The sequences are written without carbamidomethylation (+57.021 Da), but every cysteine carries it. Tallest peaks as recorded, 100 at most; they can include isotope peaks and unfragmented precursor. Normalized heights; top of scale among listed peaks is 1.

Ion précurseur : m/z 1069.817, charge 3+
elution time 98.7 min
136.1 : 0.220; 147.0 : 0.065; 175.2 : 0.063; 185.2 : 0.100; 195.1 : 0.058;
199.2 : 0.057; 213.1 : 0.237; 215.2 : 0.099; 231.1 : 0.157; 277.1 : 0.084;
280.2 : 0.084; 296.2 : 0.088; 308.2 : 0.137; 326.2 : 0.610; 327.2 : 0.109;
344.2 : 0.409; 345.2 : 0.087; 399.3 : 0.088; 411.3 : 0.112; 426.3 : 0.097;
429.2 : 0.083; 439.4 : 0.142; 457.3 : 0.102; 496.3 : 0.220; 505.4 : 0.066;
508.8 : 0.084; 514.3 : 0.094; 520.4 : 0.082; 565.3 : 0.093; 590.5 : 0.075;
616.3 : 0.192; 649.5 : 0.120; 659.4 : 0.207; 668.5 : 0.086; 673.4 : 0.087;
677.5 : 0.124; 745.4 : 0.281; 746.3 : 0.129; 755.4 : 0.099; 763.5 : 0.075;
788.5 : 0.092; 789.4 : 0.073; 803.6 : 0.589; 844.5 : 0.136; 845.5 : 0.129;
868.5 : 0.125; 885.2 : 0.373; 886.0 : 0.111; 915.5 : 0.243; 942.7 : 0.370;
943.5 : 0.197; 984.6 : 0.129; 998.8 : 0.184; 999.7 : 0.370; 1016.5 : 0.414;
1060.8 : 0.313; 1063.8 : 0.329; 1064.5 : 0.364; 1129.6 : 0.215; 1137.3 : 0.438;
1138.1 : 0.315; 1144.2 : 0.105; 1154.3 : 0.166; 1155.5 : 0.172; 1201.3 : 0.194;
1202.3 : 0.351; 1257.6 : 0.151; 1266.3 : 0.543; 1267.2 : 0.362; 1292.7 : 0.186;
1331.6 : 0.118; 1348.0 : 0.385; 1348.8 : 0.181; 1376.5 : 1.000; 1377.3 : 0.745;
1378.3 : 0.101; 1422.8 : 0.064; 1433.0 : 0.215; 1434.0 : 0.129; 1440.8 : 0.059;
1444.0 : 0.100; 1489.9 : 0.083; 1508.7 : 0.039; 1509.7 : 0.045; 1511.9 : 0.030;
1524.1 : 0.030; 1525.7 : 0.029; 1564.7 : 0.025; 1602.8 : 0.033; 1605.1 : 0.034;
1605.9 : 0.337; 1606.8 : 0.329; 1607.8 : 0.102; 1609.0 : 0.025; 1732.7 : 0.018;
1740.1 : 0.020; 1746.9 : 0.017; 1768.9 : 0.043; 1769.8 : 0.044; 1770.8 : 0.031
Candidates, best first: {"ETLLGYEEFELDYPSEYITAVEGCHDK": "confident, 99%"}
Modifications: only the fixed ones; Chemical formula: C143H207N31O51S; Monoisotopic mass: 3206.4278 Da; Intensity explained: 56%; Bonds covered: 21 of 26; Neutral mass: 3206.429 Da; Residues whose order the peaks leave open: E1-T2, F9-E10, S15-E16, H25-D26
Matched peaks: [(147.0, "y1"), (399.3, "y3"), (280.2, "y4^2"), (616.3, "y5"), (745.4, "y6"), (844.5, "y7"), (915.5, "y8"), (1016.5, "y9"), (508.8, "y9^2"), (1129.6, "y10"), (565.3, "y10^2"), (1292.7, "y11"), (1508.7, "y13"), (1605.9, "y14"), (803.6, "y14^2"), (885.2, "y15^2"), (590.5, "y15^3"), (942.7, "y16^2"), (998.8, "y17^2"), (1137.3, "y19^2"), (1266.3, "y21^2"), (1348.0, "y22^2"), (1376.5, "y23^2"), (1433.0, "y24^2"), (231.1, "b2"), (344.2, "b3"), (457.3, "b4"), (514.3, "b5"), (677.5, "b6"), (1602.8, "b13"), (213.1, "b2-H2O"), (326.2, "b3-H2O"), (439.4, "b4-H2O"), (496.3, "b5-H2O"), (659.4, "b6-H2O"), (788.5, "b7-H2O"), (136.1, "immonium Y"), (746.3, "y6 isotope"), (1509.7, "y13 isotope"), (1606.8, "y14 isotope")]

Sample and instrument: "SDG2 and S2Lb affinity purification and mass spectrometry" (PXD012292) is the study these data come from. Sample origin: Arabidopsis thaliana. The sample: material: seedlings; time: 10 days old. The protein sample was treated with trypsin for digestion. Data acquired on Orbitrap Fusion. Low-resolution MS/MS; allow 0.5 m/z on fragment masses.